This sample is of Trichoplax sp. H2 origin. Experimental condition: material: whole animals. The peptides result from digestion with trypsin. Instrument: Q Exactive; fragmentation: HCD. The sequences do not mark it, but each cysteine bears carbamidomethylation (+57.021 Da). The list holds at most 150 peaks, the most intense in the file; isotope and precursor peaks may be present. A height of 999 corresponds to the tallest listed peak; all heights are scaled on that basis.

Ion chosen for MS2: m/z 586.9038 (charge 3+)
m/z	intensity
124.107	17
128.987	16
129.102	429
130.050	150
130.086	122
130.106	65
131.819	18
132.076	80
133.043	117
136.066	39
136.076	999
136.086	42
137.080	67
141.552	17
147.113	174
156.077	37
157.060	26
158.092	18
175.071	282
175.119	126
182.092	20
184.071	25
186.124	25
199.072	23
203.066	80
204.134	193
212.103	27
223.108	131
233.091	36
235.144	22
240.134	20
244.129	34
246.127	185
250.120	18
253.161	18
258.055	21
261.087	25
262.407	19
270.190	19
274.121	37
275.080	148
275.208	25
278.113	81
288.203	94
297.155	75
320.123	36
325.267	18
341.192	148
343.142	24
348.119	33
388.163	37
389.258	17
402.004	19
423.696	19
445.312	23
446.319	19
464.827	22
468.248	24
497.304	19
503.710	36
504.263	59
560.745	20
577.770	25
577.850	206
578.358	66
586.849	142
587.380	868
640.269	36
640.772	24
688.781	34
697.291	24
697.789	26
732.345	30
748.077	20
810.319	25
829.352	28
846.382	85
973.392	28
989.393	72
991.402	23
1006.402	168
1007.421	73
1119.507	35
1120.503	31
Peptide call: DSYNCICNNNYHGK
Est. probability: 0.99
Other possibilities: none
Modifications: only the fixed ones
Elemental formula: C71H103N23O26S2
Calculated monoisotopic mass: 1757.6886 Da
Explained peaks: 147.113 [y1 +K]; 204.134 [y2 +G]; 341.192 [y3 +H]; 504.263 [y4 +Y]; 732.345 [y6 +NN]; 846.382 [y7 +N]; 423.696 [y7^2+]; 1006.402 [y8 +C]; 503.710 [y8^2+]; 1119.507 [y9 +I]; 640.269 [y10^2+ +C]; 697.291 [y11^2+ +N]; 203.066 [b2 +DS]; 129.102 [y1-H2O]; 130.086 [y1-NH3]; 186.124 [y2-H2O]; 829.352 [y7-NH3]; 989.393 [y8-NH3]; 688.781 [y11-NH3^2+]; 348.119 [b3-H2O]; 175.071 [a2]; 246.127 [int. CI-CO]; 250.120 [int. YN-CO]; 274.121 [int. CI]; 275.080 [int. NC]; 278.113 [int. YN]; 388.163 [int. NCI]; 133.043 [imm(C(cam))]; 136.076 [imm(Y)]; 130.106 [y1-H2O iso1]; 137.080 [imm(Y) iso1]; 640.772 [y10^2+ iso1]; 697.789 [y11^2+ iso1]; 1120.503 [y9 iso1]